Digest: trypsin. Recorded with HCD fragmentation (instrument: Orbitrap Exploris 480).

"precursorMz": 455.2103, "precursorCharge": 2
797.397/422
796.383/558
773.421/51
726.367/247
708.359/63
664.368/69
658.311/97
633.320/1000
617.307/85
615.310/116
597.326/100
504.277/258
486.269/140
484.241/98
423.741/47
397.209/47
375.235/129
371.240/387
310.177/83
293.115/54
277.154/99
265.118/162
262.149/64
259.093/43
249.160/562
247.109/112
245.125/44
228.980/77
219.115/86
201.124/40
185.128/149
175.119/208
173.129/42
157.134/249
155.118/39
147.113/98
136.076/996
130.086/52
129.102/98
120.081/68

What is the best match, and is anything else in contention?
1) EYMDPVR (confidence 0.90)

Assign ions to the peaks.
- y1, 175.119
- y3, 371.240
- y4, 486.269
- y5, 617.307
- b2, 293.115
- a2, 265.118
- immonium Y, 136.076

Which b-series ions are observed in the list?
b2.

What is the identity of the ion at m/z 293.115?
The peak at m/z 293.115 belongs to b2, i.e. the first 2 residues (EY), charge 1+.

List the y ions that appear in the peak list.
y1, y3, y4 and y5.